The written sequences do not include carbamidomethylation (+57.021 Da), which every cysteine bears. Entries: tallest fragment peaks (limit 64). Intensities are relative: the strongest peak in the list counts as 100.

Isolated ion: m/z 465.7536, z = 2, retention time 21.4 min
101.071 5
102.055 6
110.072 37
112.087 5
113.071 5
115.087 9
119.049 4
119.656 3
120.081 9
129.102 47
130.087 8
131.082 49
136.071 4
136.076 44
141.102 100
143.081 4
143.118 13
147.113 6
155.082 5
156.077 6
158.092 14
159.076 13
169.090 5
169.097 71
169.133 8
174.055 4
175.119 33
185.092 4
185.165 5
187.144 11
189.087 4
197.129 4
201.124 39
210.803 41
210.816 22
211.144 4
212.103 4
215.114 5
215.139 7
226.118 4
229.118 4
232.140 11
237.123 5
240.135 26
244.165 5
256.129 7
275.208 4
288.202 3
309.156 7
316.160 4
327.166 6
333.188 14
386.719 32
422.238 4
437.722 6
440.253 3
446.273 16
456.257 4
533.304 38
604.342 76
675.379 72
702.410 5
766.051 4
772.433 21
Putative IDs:
#1 SAPAASLTGR (99%)
Modifications: none
Mass error: -0.4 ppm
Bond coverage: 9 of 9
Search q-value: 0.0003
Precursor neutral mass: 929.493 Da
Annotation:
m/z 112.087: immonium R-NH3
m/z 115.087: internal-AA-CO
m/z 131.082: a2
m/z 141.102: internal-AP-CO
m/z 143.081: internal-AA
m/z 158.092: y1-NH3
m/z 159.076: b2
m/z 169.097: internal-AP
m/z 175.119: y1
m/z 187.144: internal-LT-CO
m/z 197.129: internal-LT-H2O
m/z 201.124: internal-SL
m/z 215.114: y2-NH3
m/z 215.139: internal-LT
m/z 232.140: y2
m/z 240.135: internal-APA
m/z 256.129: b3
m/z 309.156: b4-H2O
m/z 316.160: y3-NH3
m/z 327.166: b4
m/z 333.188: y3
m/z 386.719: y8^2
m/z 422.238: y9^2
m/z 440.253: internal-PAASL
m/z 446.273: y4
m/z 533.304: y5
m/z 604.342: y6
m/z 675.379: y7
m/z 772.433: y8

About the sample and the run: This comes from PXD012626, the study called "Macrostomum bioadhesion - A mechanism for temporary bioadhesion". Species of origin: Macrostomum lignano. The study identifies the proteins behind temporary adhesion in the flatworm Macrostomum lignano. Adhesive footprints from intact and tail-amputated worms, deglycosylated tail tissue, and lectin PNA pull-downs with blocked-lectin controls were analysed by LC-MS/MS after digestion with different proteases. Sample conditions: strain: DV1. Digestion protease: trypsin. Fragment spectra were generated by HCD and measured on Q Exactive.